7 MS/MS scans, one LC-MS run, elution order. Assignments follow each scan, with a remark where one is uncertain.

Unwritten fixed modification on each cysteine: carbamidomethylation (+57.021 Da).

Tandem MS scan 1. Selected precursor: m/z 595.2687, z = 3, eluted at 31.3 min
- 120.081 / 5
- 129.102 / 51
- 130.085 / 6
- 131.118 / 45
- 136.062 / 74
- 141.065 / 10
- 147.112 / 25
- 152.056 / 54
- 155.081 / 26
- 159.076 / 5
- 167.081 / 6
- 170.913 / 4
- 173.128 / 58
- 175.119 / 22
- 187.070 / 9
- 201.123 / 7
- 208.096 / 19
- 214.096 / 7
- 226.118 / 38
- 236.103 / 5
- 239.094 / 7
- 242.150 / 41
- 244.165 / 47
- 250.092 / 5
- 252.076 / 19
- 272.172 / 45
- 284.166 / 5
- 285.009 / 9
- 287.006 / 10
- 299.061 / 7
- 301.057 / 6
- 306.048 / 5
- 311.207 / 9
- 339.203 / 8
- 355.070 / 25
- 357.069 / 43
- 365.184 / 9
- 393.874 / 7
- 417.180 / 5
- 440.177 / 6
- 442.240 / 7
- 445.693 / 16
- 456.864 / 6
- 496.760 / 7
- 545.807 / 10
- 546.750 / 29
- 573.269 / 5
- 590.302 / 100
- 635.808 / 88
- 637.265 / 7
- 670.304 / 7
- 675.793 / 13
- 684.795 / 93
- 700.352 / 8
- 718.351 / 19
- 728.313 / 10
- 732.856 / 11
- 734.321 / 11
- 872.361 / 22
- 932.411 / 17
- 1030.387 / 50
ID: IQSSPGALSEDKCS[Phospho]PK [fairly high]; IQSSPGALS[Phospho]EDKCSPK [very low]
Modifications: phosphorylation on S14
Precursor mass error: -0.9 ppm
Matched intensity: 37%
Stretches of unproven order: I1-Q2, P5-L8, S9-S14
Peak identities, assuming the first: 147.11 (y1+); 244.17 (y2+); 1030.39 (y8+); 684.80 (y12++); 728.31 (y13++); 242.15 (b2+); 129.10 (y1-H2O+); 130.09 (y1-NH3+); 932.41 (y8-H3PO4+); 635.81 (y12-H3PO4++); 675.79 (y12-H2O++); 226.12 (PGA internal); 339.20 (PGAL internal)

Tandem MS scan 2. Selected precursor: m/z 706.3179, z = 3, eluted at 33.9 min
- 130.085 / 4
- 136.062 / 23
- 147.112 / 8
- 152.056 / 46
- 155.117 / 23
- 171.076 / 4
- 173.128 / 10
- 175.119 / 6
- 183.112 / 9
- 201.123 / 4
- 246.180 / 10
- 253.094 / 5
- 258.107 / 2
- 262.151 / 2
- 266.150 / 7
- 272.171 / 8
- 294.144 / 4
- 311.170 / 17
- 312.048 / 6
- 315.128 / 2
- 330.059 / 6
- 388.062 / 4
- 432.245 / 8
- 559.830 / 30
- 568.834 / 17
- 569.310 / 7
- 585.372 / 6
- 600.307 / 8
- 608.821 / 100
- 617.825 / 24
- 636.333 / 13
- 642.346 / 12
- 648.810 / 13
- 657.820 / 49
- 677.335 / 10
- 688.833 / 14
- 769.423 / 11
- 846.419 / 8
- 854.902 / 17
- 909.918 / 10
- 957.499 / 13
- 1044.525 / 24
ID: S[Phospho]IQGSSTSSSASSTLSHGEVK [medium]; SIQGS[Phospho]STSSSASSTLSHGEVK [very low]; SIQGSS[Phospho]TSSSASSTLSHGEVK [very low]
Peak identities, assuming the first: 147.11 (y1+); 246.18 (y2+); 432.25 (y4+); 569.31 (y5+); 769.42 (y7+); 957.50 (y9+); 1044.53 (y10+); 688.83 (y14++); 854.90 (y18++); 130.09 (y1-NH3+); 909.92 (y19-H2O++); 183.11 (b2-H3PO4+); 311.17 (b3-H3PO4+); 253.09 (a2+)

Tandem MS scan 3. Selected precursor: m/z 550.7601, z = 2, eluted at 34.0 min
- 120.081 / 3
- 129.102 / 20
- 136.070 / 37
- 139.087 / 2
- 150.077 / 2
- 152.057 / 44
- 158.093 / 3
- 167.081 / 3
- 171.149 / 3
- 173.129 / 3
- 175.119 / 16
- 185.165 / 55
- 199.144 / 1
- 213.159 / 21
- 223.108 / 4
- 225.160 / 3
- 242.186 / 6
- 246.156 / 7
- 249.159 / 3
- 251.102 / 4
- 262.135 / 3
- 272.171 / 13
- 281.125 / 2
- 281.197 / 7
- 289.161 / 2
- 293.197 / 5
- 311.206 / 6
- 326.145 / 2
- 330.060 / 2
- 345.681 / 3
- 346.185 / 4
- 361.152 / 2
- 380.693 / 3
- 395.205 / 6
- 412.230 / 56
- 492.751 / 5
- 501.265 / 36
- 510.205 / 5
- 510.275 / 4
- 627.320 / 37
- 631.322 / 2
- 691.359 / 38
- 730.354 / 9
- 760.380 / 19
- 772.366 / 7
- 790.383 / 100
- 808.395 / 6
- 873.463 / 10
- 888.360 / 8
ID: VIYSQPS[Phospho]AR [high]
Modifications: phosphorylation on S7
Precursor mass error: -0.6 ppm
Matched intensity: 49%
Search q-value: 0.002
Stretches of unproven order: V1-I2, Y3-Q5, P6-S7
Peak identities: 175.12 (y1+); 246.16 (y2+); 510.21 (y4+); 888.36 (y7+); 213.16 (b2+); 158.09 (y1-NH3+); 412.23 (y4-H3PO4+); 627.32 (y6-H3PO4+); 790.38 (y7-H3PO4+); 185.17 (a2+); 223.11 (YS-CO internal); 251.10 (YS internal)

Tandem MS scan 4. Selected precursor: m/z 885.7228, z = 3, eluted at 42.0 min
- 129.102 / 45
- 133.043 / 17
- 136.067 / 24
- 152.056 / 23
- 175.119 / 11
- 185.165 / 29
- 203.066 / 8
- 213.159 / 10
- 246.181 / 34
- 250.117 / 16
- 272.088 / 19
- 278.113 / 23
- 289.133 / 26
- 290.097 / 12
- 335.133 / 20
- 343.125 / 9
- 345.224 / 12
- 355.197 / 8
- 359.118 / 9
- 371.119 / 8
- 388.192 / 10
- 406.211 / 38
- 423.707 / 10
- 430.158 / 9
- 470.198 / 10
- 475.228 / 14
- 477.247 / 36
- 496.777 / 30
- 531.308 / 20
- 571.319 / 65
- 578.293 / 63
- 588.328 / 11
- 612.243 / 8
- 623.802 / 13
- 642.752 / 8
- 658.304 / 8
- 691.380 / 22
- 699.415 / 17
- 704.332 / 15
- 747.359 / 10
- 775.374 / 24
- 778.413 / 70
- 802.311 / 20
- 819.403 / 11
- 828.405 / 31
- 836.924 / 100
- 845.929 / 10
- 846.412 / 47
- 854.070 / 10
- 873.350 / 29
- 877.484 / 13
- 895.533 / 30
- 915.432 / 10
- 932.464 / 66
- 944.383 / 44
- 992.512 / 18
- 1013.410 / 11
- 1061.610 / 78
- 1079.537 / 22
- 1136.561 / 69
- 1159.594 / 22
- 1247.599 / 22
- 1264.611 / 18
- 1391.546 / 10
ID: KGGS[Phospho]YTQAASSDSAQGSDVSLTACKV [medium]; KGGSYT[Phospho]QAASSDSAQGSDVSLTACKV [very low]
Peak identities, assuming the first: 246.18 (y2+); 406.21 (y3+); 477.25 (y4+); 578.29 (y5+); 691.38 (y6+); 778.41 (y7+); 877.48 (y8+); 992.51 (y9+); 1079.54 (y10+); 1136.56 (y11+); 1264.61 (y12+); 802.31 (b7+); 873.35 (b8+); 944.38 (b9+); 1391.55 (b14+); 1247.60 (y12-NH3+); 623.80 (y12-H2O++); 475.23 (b5-H3PO4+); 704.33 (b7-H3PO4+); 775.37 (b8-H3PO4+); 388.19 (b8-H3PO4++); 846.41 (b9-H3PO4+); 423.71 (b9-H3PO4++); 1013.41 (b10-H2O+); 203.07 (SD internal); 272.09 (SSD-H2O internal); 289.13 (CK internal); 290.10 (SSD internal); 133.04 (imm(C(cam)))

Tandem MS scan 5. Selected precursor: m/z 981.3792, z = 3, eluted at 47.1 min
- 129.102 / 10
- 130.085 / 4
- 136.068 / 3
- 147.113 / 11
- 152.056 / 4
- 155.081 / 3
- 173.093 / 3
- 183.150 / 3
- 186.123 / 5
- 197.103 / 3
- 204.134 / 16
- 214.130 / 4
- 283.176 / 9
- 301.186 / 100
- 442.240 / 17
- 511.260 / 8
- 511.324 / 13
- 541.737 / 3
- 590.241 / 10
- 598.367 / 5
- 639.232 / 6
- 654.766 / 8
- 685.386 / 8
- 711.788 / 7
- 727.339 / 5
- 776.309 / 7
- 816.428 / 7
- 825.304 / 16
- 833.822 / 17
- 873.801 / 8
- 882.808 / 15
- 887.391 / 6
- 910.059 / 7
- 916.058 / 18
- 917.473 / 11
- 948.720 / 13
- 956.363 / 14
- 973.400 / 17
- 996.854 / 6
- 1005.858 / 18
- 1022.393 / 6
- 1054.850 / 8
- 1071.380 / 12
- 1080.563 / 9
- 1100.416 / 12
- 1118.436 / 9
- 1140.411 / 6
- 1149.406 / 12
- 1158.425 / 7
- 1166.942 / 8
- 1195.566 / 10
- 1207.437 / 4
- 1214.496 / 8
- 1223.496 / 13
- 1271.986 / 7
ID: GRLDS[Phospho]SEMDHS[Phospho]ENEDYTMSSPLPGK [medium]; GRLDSS[Phospho]EMDHS[Phospho]ENEDYTMSSPLPGK [very low]
Peak identities, assuming the first: 147.11 (y1+); 204.13 (y2+); 301.19 (y3+); 511.32 (y5+); 685.39 (y7+); 816.43 (y8+); 917.47 (y9+); 1195.57 (y11+); 214.13 (b2+); 442.24 (b4+); 1071.38 (b9+); 129.10 (y1-H2O+); 130.09 (y1-NH3+); 186.12 (y2-H2O+); 283.18 (y3-H2O+); 887.39 (y16-H3PO4++); 197.10 (b2-NH3+); 511.26 (b5-H3PO4+); 727.34 (b7-H3PO4+); 973.40 (b9-H3PO4+); 639.23 (b11-H3PO4++); 882.81 (b15-H3PO4++); 1054.85 (b17-H2O++); 948.72 (precursor-H3PO4+++); 155.08 (PG internal)

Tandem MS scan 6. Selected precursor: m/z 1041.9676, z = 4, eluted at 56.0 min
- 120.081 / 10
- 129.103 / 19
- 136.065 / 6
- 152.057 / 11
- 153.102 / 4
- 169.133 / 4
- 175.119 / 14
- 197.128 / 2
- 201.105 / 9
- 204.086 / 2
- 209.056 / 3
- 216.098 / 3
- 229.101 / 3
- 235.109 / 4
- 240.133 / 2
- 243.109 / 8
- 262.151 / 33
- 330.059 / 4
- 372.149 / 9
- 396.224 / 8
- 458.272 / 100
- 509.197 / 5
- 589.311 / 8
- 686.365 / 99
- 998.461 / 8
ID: QNEPGLQTEDVQKPPLQM[Oxidation]DNSVFLDDDS[Phospho]NQPMPVSR [very low]; QNEPGLQTEDVQKPPLQM[Oxidation]DNS[Phospho]VFLDDDSNQPMPVSR [very low]; QNEPGLQT[Phospho]EDVQKPPLQM[Oxidation]DNSVFLDDDSNQPMPVSR [very low]
Peak identities, assuming the first: 175.12 (y1+); 262.15 (y2+); 458.27 (y4+); 589.31 (y5+); 686.37 (y6+); 243.11 (b2+); 372.15 (b3+); 509.20 (b5-NH3+); 169.13 (PV-CO internal); 197.13 (PV internal); 201.11 (PM-CO internal); 229.10 (PM internal); 396.22 (PGLQ internal); 120.08 (imm(F))

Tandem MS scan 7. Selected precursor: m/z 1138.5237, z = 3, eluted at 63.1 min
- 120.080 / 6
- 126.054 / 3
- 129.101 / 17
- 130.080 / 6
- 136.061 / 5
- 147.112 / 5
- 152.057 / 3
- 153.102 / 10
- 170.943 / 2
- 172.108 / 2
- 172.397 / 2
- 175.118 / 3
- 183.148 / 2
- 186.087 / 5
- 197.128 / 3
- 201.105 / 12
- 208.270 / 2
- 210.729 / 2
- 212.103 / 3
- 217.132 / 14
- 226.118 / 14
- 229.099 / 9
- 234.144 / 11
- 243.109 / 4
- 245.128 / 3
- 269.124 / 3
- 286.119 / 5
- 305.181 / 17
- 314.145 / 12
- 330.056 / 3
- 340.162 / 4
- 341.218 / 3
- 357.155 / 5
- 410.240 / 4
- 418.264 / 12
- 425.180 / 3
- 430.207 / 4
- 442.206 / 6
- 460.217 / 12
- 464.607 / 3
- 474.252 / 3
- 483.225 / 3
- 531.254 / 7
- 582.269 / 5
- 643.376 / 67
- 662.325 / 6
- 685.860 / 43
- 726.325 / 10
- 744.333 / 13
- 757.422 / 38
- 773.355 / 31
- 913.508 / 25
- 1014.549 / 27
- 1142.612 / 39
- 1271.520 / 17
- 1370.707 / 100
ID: MGITGNTS[Phospho]PFGQPFSQAGGQPMGATGVNPQLASK [medium]; MGITGNT[Phospho]SPFGQPFSQAGGQPMGATGVNPQLASK [very low]
Peak identities, assuming the first: 147.11 (y1+); 234.14 (y2+); 305.18 (y3+); 418.26 (y4+); 643.38 (y6+); 757.42 (y7+); 913.51 (y9+); 1014.55 (y10+); 1142.61 (y12+); 1370.71 (y14+); 685.86 (y14++); 460.22 (b5+); 1271.52 (b12+); 129.10 (y1-H2O+); 442.21 (b5-H2O+); 744.33 (b8-H3PO4+); 186.09 (GQ internal); 201.11 (PM-CO internal); 212.10 (NP internal); 217.13 (PF-CO internal); 226.12 (QP internal); 229.10 (PM internal); 243.11 (GGQ internal); 245.13 (PF internal); 286.12 (PMG internal); 314.15 (QAGG internal); 340.16 (NPQ internal); 357.16 (QPM internal); 410.24 (PQLA internal); 430.21 (PFGQ internal); 531.25 (PFSQA internal); 120.08 (imm(F))

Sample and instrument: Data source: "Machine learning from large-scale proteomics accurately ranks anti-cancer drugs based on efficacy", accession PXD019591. The sample was obtained from Homo sapiens. Proteomic and phosphoproteomic profiling of a panel of AML, esophageal and hepatocellular carcinoma cell lines, each grown in three independent cultures, to train a machine learning model that ranks anti-cancer drugs by efficacy. Runs are basal profiles without drug treatment. Urea lysis, trypsin digestion, Oasis HLB desalting, TiO2 phosphopeptide enrichment; LC-MS/MS on Dionex UltiMate 3000 with Q Exactive Plus, 60 min gradient, data-dependent HCD acquisition. Experimental condition: material: cancer cell line. The digesting enzyme was trypsin. Instrument for these spectra: Q Exactive Plus.